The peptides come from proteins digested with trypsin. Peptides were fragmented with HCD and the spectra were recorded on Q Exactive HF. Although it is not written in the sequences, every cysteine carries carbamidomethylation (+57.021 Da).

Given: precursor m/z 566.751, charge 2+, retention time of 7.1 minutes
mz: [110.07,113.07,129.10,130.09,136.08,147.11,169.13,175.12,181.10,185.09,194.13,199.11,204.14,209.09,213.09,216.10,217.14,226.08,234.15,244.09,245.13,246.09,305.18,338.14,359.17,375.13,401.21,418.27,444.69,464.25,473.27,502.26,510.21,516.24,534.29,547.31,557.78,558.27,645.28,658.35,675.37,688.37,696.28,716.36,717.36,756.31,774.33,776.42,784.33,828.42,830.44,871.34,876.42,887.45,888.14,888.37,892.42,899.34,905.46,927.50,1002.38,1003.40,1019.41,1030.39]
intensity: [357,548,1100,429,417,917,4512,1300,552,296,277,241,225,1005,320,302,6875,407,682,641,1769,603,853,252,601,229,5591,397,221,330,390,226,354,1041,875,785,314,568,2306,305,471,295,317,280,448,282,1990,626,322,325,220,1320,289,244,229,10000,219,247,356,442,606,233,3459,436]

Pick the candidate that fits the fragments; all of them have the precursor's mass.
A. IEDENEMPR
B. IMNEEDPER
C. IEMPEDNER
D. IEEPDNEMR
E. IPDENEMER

Choose B, IMNEEDPER.

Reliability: 99%
Peaks accounted for: y1 at 175.12, int(DP-CO) at 185.09, int(DP) at 213.09, int(NE-CO) at 216.10, a2 at 217.14, int(NE-H2O) at 226.08, int(NE) at 244.09, b2 at 245.13, int(MN) at 246.09, b3 at 359.17, int(MNE) at 375.13, y3 at 401.21, y7^2+ at 444.69, y8^2+ at 510.21, y4 at 516.24, y5 at 645.28, y6-H2O at 756.31, y6 at 774.33, y7-NH3 at 871.34, y7 at 888.37, y8-NH3 at 1002.38, y8 at 1019.41